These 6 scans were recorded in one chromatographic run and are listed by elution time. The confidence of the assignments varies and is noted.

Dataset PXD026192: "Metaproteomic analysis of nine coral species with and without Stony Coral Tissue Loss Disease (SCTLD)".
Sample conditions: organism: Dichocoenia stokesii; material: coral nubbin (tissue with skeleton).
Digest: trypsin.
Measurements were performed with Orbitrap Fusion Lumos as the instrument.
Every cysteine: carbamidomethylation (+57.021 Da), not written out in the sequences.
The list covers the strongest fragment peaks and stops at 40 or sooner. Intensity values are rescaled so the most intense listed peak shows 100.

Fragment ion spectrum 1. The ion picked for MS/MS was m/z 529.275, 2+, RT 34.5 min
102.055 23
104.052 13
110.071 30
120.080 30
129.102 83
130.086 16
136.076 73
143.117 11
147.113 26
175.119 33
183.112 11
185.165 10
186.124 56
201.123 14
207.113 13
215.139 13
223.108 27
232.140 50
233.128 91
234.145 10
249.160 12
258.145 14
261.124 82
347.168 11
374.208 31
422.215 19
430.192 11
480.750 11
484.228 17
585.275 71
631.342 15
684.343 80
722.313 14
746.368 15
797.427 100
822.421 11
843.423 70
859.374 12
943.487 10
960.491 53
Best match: PYLVTHDGR
Estimated probability: 99%
Fragment matches: [(797.427, "y7"), (233.128, "a2"), (261.124, "b2"), (684.343, "y6"), (136.076, "imm Y"), (585.275, "y5"), (960.491, "y8"), (232.140, "y2"), (175.119, "y1"), (374.208, "b3"), (110.071, "imm H"), (484.228, "y4"), (201.123, "internal VT"), (347.168, "y3"), (480.750, "y8++"), (183.112, "internal VT-H2O")]

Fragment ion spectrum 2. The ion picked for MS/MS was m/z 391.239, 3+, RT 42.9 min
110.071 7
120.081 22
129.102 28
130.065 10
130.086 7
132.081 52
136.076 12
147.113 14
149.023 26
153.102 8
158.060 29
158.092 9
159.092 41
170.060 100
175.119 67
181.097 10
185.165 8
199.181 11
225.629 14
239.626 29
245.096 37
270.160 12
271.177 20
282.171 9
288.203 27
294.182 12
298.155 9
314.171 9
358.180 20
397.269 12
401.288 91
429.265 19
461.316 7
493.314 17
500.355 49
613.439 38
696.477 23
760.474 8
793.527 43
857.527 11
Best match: WKPM[+15.9949]LVILR
Estimated probability: 99%
Fragment matches: [(401.288, "y3"), (175.119, "y1"), (500.355, "y4"), (793.527, "y7-CH4SO"), (159.092, "imm W"), (613.439, "y5"), (245.096, "internal PM[+15.9949]"), (288.203, "y2"), (696.477, "y6-CH4SO"), (358.180, "internal PM[+15.9949]L"), (271.177, "y2-NH3"), (429.265, "y7++"), (493.314, "y8++"), (397.269, "y7-CH4SO++"), (857.527, "y7"), (158.092, "b2++"), (298.155, "b2-NH3"), (760.474, "y6"), (461.316, "y8-CH4SO++")]

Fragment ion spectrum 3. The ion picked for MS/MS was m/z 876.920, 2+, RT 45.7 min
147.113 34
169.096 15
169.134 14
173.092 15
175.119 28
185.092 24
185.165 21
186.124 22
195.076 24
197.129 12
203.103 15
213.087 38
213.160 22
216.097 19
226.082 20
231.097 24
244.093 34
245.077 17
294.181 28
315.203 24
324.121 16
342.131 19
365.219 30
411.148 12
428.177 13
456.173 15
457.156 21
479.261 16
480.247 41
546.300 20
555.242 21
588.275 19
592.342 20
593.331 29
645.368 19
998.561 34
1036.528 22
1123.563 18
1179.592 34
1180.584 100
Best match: ETENVGSSQEVIN[+0.9840]AFK
Estimated probability: 85%
Other contenders: ETENVGSSQ[+0.9840]EVINAFK - 10%
Localization is not certain.
Fragment matches (top candidate): [(1180.584, "y11"), (480.247, "y4"), (213.087, "b2-H2O"), (244.093, "internal EN"), (147.113, "y1"), (365.219, "y3"), (593.331, "y5"), (294.181, "y2"), (231.097, "b2"), (1036.528, "y9"), (213.160, "internal VI"), (555.242, "b5-H2O"), (457.156, "b4-NH3"), (185.165, "internal VI-CO"), (226.082, "internal EN-H2O"), (342.131, "b3-H2O"), (216.097, "internal SQ"), (1123.563, "y10"), (456.173, "b4-H2O"), (203.103, "a2")]

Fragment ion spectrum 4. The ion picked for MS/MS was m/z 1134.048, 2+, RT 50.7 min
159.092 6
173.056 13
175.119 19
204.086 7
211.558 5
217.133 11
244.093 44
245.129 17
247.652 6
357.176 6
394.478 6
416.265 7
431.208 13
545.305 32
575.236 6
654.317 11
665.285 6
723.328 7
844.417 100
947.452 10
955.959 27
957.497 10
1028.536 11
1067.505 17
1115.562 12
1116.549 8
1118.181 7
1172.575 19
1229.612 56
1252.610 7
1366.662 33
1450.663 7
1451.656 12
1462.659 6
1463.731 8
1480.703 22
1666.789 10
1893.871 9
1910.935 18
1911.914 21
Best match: unknown

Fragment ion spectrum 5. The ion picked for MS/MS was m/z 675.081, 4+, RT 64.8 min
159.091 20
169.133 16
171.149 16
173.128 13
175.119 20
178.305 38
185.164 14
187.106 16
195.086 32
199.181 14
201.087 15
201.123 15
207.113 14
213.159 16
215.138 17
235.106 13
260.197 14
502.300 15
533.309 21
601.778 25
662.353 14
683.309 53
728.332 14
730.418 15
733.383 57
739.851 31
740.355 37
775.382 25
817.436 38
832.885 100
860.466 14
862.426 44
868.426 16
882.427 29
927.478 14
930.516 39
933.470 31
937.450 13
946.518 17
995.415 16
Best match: GHLDDSLQAHQYLADVAEAESWLK picked at isotope +1
Estimated probability: 99%
Fragment matches: [(832.885, "b15++"), (733.383, "y6"), (683.309, "b12++"), (862.426, "y7"), (740.355, "b13++ iso1"), (195.086, "b2"), (739.851, "b13++"), (933.470, "y8"), (882.427, "b16++"), (775.382, "b14++"), (601.778, "b11++"), (533.309, "y4"), (159.091, "imm W"), (201.087, "internal AE"), (201.123, "internal SL"), (260.197, "y2"), (662.353, "y5"), (173.128, "internal SL-CO"), (937.450, "b9")]

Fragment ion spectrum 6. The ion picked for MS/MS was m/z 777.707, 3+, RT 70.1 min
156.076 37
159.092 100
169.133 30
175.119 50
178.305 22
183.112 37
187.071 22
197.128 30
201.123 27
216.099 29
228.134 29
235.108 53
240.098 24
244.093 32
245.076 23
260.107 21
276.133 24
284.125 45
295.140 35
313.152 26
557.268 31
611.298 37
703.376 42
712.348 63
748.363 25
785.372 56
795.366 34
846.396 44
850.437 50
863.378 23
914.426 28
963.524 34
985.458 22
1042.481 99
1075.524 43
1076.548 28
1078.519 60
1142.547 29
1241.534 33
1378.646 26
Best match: VPDQLTMEQAASTLWQGFTAH
Estimated probability: 65%
Fragment matches: [(159.092, "imm W"), (1042.481, "b9"), (785.372, "b7"), (846.396, "y7"), (156.076, "y1"), (169.133, "a2"), (197.128, "b2"), (914.426, "b8")]